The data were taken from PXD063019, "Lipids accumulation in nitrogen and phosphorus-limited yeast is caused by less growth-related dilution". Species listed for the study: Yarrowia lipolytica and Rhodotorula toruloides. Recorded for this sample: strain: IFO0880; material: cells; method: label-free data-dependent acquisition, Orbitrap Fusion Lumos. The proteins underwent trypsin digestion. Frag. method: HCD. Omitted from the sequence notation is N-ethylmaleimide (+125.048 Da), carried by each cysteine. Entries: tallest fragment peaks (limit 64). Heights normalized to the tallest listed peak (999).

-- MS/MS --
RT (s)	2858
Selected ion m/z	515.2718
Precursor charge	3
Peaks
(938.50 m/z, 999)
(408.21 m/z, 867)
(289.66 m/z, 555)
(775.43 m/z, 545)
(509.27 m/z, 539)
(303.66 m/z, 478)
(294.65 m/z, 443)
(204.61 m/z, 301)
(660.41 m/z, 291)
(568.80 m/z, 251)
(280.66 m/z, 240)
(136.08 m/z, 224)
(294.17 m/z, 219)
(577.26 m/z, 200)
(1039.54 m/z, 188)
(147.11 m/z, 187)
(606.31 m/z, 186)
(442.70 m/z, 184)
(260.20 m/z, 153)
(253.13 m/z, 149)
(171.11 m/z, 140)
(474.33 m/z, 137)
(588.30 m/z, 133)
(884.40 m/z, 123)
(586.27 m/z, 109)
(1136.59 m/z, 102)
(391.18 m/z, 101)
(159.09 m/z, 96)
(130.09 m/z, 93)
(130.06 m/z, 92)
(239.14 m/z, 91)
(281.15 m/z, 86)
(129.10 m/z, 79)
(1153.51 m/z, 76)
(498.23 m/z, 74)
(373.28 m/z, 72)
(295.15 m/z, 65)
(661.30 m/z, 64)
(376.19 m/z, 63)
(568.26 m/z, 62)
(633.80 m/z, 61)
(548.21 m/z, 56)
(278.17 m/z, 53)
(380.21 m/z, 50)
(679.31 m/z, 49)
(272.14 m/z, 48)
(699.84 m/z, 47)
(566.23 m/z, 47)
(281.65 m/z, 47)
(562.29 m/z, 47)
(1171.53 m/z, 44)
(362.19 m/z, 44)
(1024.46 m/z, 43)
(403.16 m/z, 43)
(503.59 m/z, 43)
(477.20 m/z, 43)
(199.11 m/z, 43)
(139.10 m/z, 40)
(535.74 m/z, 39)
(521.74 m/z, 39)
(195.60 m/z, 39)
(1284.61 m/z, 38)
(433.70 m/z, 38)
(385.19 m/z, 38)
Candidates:
- RHNPTYDWTIIK | near certain
Calculated monoisotopic mass: 1542.7943 Da | Precursor mass error: -0.5 ppm | Share of listed intensity explained: 81% | Backbone bonds with an ion: 10 of 11 | Residues whose order the peaks leave open: R1-H2
Identified fragments: 129.10 = y1-H2O; 130.09 = y1-NH3; 136.08 = imm. Y; 147.11 = y1; 159.09 = imm. W; 171.11 = int. PT-CO; 195.60 = b3-H2O^2+; 199.11 = int. PT; 204.61 = b3^2+; 253.13 = b4^2+; 260.20 = y2; 294.17 = b2; 294.65 = b5-H2O^2+; 303.66 = b5^2+; 373.28 = y3; 376.19 = b6-H2O^2+; 380.21 = a3; 385.19 = b6^2+; 391.18 = b3-NH3; 403.16 = int. DWT; 408.21 = b3; 433.70 = b7-H2O^2+; 442.70 = b7^2+; 474.33 = y4; 477.20 = int. PTYD; 509.27 = parent-H2O^3+; 535.74 = b8^2+; 566.23 = int. TYDW; 568.80 = y9^2+; 577.26 = b9-H2O^2+; 586.27 = b9^2+; 588.30 = b5-H2O; 606.31 = b5; 633.80 = b10-H2O^2+; 660.41 = y5; 775.43 = y6; 884.40 = b7; 938.50 = y7; 1039.54 = y8; 1136.59 = y9; 1153.51 = b9-H2O; 1171.53 = b9; 1284.61 = b10